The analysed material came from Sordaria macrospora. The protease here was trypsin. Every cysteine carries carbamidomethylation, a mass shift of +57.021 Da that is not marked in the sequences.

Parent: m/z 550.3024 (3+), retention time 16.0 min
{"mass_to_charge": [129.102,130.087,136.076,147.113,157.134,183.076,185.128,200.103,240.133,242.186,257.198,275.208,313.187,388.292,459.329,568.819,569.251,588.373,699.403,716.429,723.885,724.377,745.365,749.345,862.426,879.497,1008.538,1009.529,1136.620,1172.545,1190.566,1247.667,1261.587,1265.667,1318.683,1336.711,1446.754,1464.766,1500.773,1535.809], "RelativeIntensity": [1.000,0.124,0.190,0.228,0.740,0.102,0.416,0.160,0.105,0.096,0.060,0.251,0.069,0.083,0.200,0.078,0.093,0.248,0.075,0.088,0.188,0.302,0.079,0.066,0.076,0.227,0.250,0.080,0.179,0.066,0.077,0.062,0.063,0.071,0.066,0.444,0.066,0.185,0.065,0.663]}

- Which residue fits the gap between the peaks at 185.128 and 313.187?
  Between the peaks lies a gap of 128.059, matching glutamine (Q), for which the residue mass is 128.059.

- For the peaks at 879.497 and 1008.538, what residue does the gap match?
  A residue mass of 129.043, that of glutamate (E), matches the observed gap of 129.041.

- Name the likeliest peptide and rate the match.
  {"LAQAEKEYQEALKK": "99%"}

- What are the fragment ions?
  129.102 -> y1-H2O, 130.087 -> y1-NH3, 136.076 -> imm(Y), 147.113 -> y1, 157.134 -> a2, 185.128 -> b2, 200.103 -> int. AQ, 242.186 -> int. LK, 257.198 -> y2-H2O, 275.208 -> y2, 313.187 -> b3, 388.292 -> y3, 459.329 -> y4, 568.819 -> y9^2, 588.373 -> y5, 699.403 -> y6-NH3, 716.429 -> y6, 723.885 -> y12-H2O^2, 724.377 -> y12-NH3^2, 879.497 -> y7, 1008.538 -> y8, 1136.620 -> y9, 1190.566 -> b10, 1247.667 -> y10-H2O, 1265.667 -> y10, 1336.711 -> y11, 1446.754 -> y12-H2O, 1464.766 -> y12, 1535.809 -> y13

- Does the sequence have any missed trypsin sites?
  2; cleavage was missed after K6 and K13.

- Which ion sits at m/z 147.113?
  It is y1 at m/z 147.113: the last residue (K), charge 1+.